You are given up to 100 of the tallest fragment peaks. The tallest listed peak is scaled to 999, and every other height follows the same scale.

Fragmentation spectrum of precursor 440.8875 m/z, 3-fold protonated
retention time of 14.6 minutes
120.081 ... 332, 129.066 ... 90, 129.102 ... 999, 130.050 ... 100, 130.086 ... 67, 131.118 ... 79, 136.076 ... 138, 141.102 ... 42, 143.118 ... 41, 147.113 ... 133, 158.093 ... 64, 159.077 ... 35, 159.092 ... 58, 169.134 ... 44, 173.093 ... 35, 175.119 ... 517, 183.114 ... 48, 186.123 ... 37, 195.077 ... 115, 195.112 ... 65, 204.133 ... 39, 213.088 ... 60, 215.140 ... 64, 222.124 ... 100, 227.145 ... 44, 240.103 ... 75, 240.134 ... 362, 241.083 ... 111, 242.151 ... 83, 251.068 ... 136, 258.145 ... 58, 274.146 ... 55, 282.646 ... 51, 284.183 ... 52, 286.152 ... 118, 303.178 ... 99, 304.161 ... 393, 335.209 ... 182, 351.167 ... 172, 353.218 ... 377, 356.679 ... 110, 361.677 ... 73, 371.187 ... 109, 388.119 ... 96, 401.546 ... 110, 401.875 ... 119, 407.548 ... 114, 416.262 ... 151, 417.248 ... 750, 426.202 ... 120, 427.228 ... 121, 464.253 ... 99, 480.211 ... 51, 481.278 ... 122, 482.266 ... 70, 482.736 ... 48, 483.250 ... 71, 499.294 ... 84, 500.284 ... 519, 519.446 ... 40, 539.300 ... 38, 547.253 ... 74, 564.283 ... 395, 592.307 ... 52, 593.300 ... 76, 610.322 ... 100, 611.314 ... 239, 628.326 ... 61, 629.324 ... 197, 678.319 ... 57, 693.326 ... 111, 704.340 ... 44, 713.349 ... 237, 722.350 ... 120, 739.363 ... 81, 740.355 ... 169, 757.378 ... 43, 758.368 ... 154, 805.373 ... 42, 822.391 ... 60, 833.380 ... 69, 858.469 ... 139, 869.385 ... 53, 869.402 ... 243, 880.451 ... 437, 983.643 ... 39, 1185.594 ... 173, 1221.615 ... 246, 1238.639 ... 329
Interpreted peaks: 417.248 y3, 500.284 y4-CH4SO, 175.119 y1, 564.283 y4, 304.161 y2, 353.218 b3-H2O, 240.134 b2-H2O, 611.314 b5-NH3, 629.324 y5-CH4SO, 740.355 b6-NH3, 758.368 y6-CH4SO, 481.278 b4-H2O, 286.152 y2-H2O, 693.326 y5, 610.322 b5-H2O, 499.294 b4, 739.363 b6-H2O, 547.253 y4-NH3, 482.266 b4-NH3, 158.093 y1-NH3, 628.326 b5, 258.145 b2, 282.646 y4++, 757.378 b6
Rank 1: EKLQEEM[Oxidation]LQ[Deamidated]R [0.98]
Mods: oxidation on M7 and deamidation on Q9
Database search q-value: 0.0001
From protein: Vimentin (VIM, P08670)
Position in protein: 187-196
Species: Homo sapiens
Measured neutral mass: 1319.641 Da
Residues whose order the peaks leave open: E1-K2, L3-Q4

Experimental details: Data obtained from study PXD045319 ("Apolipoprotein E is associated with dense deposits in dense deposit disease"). Sample: Homo sapiens. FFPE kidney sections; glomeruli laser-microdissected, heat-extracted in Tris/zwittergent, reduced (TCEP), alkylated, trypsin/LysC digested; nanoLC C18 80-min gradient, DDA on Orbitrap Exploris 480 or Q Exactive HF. Protease used: trypsin.